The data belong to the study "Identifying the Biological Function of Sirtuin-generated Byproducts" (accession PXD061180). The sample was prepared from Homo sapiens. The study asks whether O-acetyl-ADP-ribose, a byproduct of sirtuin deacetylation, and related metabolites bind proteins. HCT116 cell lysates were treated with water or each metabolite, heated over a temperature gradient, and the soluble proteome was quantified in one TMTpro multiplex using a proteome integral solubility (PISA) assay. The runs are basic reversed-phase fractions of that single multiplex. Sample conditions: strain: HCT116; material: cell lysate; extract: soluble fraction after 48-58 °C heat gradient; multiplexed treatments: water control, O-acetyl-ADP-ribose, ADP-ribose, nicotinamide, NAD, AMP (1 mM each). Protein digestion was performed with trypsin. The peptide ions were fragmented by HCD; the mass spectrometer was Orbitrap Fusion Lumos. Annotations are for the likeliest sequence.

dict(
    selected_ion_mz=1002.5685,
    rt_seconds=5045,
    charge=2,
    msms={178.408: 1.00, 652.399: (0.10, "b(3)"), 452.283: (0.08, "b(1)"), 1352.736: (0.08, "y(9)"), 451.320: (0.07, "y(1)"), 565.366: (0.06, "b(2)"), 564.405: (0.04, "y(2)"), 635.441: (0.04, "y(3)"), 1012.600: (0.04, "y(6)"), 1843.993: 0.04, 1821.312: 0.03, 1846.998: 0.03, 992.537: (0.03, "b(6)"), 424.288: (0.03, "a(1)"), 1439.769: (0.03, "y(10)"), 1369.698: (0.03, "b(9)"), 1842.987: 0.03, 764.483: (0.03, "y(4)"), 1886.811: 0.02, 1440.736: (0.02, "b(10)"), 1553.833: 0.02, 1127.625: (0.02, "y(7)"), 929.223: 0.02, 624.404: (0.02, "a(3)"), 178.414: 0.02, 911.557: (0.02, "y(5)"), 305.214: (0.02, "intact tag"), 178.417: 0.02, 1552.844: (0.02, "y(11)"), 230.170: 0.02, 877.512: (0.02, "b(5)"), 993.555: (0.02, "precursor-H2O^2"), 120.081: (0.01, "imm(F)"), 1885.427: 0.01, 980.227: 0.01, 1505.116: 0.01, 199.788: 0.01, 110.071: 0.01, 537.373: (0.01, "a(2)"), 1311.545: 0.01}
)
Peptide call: (tmtpro)-FLSPQDTFEALK(tmtpro)
How sure: high
Modifications: a TMTpro tag on the N-terminus and a TMTpro tag on K12 | Monoisotopic mass: 2003.1225 Da | From protein: RNA-binding protein 12 (RBM12, Q9NTZ6) | Order not fixed by the main ion series: P4-Q5